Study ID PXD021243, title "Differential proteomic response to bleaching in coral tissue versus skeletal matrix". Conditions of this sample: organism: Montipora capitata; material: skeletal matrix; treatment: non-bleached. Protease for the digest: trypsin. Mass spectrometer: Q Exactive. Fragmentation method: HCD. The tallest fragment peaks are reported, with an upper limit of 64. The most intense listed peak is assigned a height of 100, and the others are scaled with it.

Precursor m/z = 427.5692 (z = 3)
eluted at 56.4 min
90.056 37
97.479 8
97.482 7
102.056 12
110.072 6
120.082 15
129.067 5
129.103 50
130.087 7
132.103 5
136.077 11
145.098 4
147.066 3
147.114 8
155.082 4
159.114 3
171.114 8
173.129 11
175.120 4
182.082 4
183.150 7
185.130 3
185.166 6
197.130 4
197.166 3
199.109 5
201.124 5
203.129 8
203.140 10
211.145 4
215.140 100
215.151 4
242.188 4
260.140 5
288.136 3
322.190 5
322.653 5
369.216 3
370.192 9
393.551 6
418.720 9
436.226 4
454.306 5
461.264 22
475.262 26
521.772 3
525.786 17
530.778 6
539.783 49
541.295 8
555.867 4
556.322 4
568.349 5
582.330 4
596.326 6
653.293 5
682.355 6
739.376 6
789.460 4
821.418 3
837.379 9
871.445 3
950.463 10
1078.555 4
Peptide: KLSESHGPLELA
Estimated confidence: firm, 99%
Modifications: none
Bond coverage: 7 of 11
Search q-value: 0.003
Measured neutral mass: 1279.686 Da
Cleavage: one end was not made by the enzyme
Order taken from the database: K1-L2, S3-H6
Matched peaks:
90.056	y1
102.056	Imm-E
110.072	Imm-H
185.130	y2-H2O
203.140	y2
242.188	b2
370.192	b7 2+
418.720	b8 2+
475.262	b9 2+
530.778	b10-H2O 2+
539.783	b10 2+
596.326	b11 2+
682.355	b6
739.376	b7
1078.555	b10